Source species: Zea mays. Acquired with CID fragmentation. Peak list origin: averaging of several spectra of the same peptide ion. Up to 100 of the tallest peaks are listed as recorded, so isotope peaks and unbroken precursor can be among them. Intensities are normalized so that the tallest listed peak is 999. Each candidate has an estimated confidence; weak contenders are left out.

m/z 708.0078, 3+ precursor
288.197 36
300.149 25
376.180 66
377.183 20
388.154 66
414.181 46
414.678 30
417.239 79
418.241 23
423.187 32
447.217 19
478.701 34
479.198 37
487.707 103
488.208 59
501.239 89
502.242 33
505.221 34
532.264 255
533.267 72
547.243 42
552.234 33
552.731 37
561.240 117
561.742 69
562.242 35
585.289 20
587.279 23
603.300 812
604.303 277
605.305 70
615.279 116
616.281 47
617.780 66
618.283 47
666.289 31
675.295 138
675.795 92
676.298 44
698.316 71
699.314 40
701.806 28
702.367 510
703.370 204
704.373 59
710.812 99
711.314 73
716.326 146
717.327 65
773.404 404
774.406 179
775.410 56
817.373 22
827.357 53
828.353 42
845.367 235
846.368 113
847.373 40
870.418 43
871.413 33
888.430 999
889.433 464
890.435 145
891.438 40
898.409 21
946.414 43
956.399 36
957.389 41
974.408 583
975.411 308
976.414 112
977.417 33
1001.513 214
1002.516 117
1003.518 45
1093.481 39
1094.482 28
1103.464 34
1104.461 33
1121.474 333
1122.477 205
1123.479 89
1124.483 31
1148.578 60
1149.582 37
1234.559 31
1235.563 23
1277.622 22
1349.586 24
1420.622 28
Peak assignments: 288.197 [y2]; 417.239 [y3]; 532.264 [y4]; 603.300 [y5]; 702.367 [y6]; 773.404 [y7]; 888.430 [y8]; 1001.513 [y9]; 1148.578 [y10]; 1277.622 [y11]; 388.154 [b3]; 501.239 [b4]; 615.279 [b5]; 716.326 [b6]; 845.367 [b7]; 423.187 [b7++]; 974.408 [b8]; 487.707 [b8++]; 1121.474 [b9]; 561.240 [b9++]; 1234.559 [b10]; 617.780 [b10++]; 1349.586 [b11]; 675.295 [b11++]; 1420.622 [b12]; 710.812 [b12++]; 585.289 [y5-H2O]; 870.418 [y8-H2O]; 698.316 [b6-H2O]; 827.357 [b7-H2O]; 414.181 [b7-H2O++]; 956.399 [b8-H2O]; 957.389 [b8-NH3]; 478.701 [b8-H2O++]; 479.198 [b8-NH3++]; 1103.464 [b9-H2O]; 552.234 [b9-H2O++]; 552.731 [b9-NH3++]; 666.289 [b11-H2O++]; 701.806 [b12-H2O++]; 587.279 [a5]; 817.373 [a7]; 946.414 [a8]; 1093.481 [a9]; 300.149 [int. IDA]; 376.180 [int. FID]; 447.217 [int. FIDA]; 505.221 [int. EFID]; 377.183 [int. FID iso1]; 414.678 [b7-H2O++ iso1]; 418.241 [y3 iso1]; 488.208 [b8++ iso1]; 502.242 [b4 iso1]; 533.267 [y4 iso1]; 561.742 [b9++ iso1]; 562.242 [b9++ iso2]; 604.303 [y5 iso1]; 605.305 [y5 iso2]; 616.281 [b5 iso1]; 618.283 [b10++ iso1]; 675.795 [b11++ iso1]; 676.298 [b11++ iso2]; 699.314 [b6-H2O iso1]; 703.370 [y6 iso1]; 704.373 [y6 iso2]; 711.314 [b12++ iso1]; 717.327 [b6 iso1]; 774.406 [y7 iso1]; 775.410 [y7 iso2]; 828.353 [b7-H2O iso1]; 846.368 [b7 iso1]; 847.373 [b7 iso2]; 871.413 [y8-H2O iso1]; 889.433 [y8 iso1]; 890.435 [y8 iso2]; 891.438 [y8 iso3]; 975.411 [b8 iso1]; 976.414 [b8 iso2]; 977.417 [b8 iso3]; 1002.516 [y9 iso1]; 1003.518 [y9 iso2]; 1094.482 [a9 iso1]; 1104.461 [b9-H2O iso1]; 1122.477 [b9 iso1]; 1123.479 [b9 iso2]; 1124.483 [b9 iso3]; 1149.582 [y10 iso1]; 1235.563 [b10 iso1]
Plausible peptides:
#1 SHYLNTEEFIDAVADELR	high, 99%
Chemical formula: C93H140N24O33
Order not fixed by the main ion series: S1-Y3, L17-R18